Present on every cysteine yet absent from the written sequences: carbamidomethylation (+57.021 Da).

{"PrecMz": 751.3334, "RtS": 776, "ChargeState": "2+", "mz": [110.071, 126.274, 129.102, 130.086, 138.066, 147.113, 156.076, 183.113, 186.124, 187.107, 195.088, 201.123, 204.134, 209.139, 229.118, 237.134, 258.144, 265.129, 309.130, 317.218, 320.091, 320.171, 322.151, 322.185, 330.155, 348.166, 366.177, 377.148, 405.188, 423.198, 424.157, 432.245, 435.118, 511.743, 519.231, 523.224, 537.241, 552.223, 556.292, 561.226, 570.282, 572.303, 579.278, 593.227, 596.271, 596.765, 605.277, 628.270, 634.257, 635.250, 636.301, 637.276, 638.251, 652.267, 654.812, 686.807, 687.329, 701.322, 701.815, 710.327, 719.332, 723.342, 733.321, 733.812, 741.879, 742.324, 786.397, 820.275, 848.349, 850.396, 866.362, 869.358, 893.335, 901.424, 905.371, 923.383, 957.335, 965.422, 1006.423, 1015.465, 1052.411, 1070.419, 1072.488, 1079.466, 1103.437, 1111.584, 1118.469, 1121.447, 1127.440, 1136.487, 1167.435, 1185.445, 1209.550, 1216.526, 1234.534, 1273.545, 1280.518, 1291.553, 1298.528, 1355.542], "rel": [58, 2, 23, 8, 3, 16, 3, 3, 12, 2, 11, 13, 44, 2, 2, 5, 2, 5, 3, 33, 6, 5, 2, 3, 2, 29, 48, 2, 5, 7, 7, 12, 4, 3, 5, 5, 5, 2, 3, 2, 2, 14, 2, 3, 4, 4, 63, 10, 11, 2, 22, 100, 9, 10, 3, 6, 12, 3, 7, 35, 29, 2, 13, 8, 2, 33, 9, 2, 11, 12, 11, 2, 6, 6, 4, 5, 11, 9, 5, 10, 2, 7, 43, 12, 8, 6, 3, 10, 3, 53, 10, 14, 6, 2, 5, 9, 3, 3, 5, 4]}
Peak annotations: 147.11 [y1 +K], 204.13 [y2 +G], 317.22 [y3 +L], 432.25 [y4 +D], 579.28 [y5 +M(+15.99)], 636.30 [y6 +G], 850.40 [y8 +VD], 965.42 [y9 +D], 1079.47 [y10 +N], 1136.49 [y11 +G], 1273.55 [y12 +H], 637.28 [y12^2], 686.81 [y13^2 +V], 229.12 [b2 +EV], 366.18 [b3 +H], 423.20 [b4 +G], 537.24 [b5 +N], 652.27 [b6 +D], 866.36 [b8 +VD], 923.38 [b9 +G], 1070.42 [b10 +M(+15.99)], 1185.45 [b11 +D], 593.23 [b11^2], 1298.53 [b12 +L], 1355.54 [b13 +G], 129.10 [y1-H2O], 130.09 [y1-NH3], 186.12 [y2-H2O], 187.11 [y2-NH3], 572.30 [y6-CH4SO], 687.33 [y7-CH4SO], 786.40 [y8-CH4SO], 901.42 [y9-CH4SO], 1015.47 [y10-CH4SO], 1072.49 [y11-CH4SO], 1118.47 [y11-H2O], 1209.55 [y12-CH4SO], 605.28 [y12-CH4SO^2], 628.27 [y12-H2O^2], 654.81 [y13-CH4SO^2], 348.17 [b3-H2O], 405.19 [b4-H2O], 519.23 [b5-H2O], 634.26 [b6-H2O], 733.32 [b7-H2O], 848.35 [b8-H2O], 905.37 [b9-H2O], 1006.42 [b10-CH4SO], 1052.41 [b10-H2O], 1121.45 [b11-CH4SO], 1167.44 [b11-H2O], 1234.53 [b12-CH4SO], 1280.52 [b12-H2O], 1291.55 [b13-CH4SO], 201.12 [a2], 719.33 [parent-CH4SO^2], 742.32 [parent-H2O^2], 195.09 [internal HG], 209.14 [internal VH-CO], 237.13 [internal VH], 309.13 [internal HGN], 320.09 [internal DGM(+15.99)], 424.16 [internal HGND], 435.12 [internal DGM(+15.99)D], 110.07 [immonium H]
Shortlist:
#1 EVHGNDVDGM(+15.99)DLGK: secure
Modified residues: oxidation on M10; Explained intensity: 85%; Cleavages seen: 12 of 13; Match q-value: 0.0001; From protein: Myozenin-2 (MYOZ2, Q9NPC6); Neutral mass: 1500.652 Da

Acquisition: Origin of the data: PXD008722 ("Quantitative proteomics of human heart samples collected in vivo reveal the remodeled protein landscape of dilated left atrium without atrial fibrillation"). Origin (species): Homo sapiens. Sample conditions: material: right atrium biopsy; clinical group: mitral valve regurgitation; fraction: 8. Protease for the digest: trypsin. The peptide ions were fragmented by HCD; the mass spectrometer was Q Exactive.